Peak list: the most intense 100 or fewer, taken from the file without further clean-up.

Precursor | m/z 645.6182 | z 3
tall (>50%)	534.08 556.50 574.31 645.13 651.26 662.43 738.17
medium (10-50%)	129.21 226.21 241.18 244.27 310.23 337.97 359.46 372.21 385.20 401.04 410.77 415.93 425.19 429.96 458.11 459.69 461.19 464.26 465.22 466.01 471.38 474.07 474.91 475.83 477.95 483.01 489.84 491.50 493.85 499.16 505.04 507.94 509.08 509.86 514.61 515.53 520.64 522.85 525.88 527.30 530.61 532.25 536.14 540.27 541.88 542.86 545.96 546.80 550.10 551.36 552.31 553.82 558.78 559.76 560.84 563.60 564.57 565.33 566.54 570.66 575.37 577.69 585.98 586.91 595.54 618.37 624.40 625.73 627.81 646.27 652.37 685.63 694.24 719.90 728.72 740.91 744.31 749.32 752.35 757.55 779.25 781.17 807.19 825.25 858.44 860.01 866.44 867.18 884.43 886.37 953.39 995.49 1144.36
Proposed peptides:
- EEDSSSSM[Oxidation]AHTASVQGAPK [secure]
Mods: oxidation on M8 | Mass error: +0.2 ppm | Intensity explained: 14% | Observed mass: 1933.833 Da | Order not fixed by the main ion series: E1-S4, S7-M8, S13-Q15, G16-A17, P18-K19
Matched peaks: 244.27 = y2 | 372.21 = y4 | 757.55 = y8 | 858.44 = y9 | 429.96 = y9^2 | 995.49 = y10 | 534.08 = y11^2 | 651.26 = y13^2 | 694.24 = y14^2 | 738.17 = y15^2 | 461.19 = b4 | 625.73 = b12^2

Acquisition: Species listed for the study: Rattus norvegicus and Mus musculus. Fragment masses are of low resolution, good to about 0.5 m/z.